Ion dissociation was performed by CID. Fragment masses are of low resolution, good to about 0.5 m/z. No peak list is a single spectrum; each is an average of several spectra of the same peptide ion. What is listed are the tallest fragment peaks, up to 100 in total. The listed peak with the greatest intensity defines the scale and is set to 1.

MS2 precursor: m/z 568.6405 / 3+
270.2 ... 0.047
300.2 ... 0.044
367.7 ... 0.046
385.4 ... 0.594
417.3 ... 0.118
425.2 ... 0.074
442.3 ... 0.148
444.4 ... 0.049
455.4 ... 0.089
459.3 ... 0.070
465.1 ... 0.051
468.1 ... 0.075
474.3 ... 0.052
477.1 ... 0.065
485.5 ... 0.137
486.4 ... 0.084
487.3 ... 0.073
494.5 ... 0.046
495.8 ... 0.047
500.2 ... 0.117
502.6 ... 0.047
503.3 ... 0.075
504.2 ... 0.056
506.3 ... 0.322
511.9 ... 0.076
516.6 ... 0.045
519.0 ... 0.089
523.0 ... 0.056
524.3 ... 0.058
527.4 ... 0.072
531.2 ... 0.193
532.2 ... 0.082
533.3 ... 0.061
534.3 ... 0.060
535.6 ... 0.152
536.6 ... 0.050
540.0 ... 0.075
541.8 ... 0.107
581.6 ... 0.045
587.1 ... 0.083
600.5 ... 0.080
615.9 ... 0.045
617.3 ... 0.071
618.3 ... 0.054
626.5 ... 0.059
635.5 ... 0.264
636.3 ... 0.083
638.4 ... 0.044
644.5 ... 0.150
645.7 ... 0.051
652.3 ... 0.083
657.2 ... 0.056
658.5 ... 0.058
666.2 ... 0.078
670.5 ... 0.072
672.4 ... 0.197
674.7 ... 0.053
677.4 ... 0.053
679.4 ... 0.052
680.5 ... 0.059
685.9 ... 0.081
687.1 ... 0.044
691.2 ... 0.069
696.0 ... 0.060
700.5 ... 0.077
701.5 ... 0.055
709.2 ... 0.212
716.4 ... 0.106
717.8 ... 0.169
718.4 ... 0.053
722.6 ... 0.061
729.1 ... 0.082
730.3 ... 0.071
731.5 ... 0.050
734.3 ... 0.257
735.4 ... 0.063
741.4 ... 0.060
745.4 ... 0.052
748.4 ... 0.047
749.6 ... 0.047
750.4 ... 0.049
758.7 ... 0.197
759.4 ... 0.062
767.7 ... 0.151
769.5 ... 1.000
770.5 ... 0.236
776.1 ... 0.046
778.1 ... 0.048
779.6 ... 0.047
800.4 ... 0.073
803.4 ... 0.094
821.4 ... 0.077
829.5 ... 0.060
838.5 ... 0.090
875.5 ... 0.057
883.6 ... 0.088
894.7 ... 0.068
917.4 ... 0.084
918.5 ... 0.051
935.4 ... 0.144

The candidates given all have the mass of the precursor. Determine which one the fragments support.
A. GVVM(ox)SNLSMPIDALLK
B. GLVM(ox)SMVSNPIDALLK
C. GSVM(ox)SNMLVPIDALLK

GLVM(ox)SMVSNPIDALLK, labeled B. Matches (b and y ions) = 7 for A, 19 for B and 6 for C.

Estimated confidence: 95%
Interpreted peaks: 270.2 b3, 385.4 y7++, 417.3 b4, 442.3 y8++, 444.4 y4, 535.6 y10++, 617.3 b6-H2O, 644.5 y12++, 672.4 y6, 716.4 b7-H2O, 717.8 y13++, 734.3 b7, 735.4 b7 isotope, 767.7 y14++, 769.5 y7, 770.5 y7 isotope, 803.4 b8-H2O, 821.4 b8, 883.6 y8, 917.4 b9-H2O, 918.5 b9-H2O isotope, 935.4 b9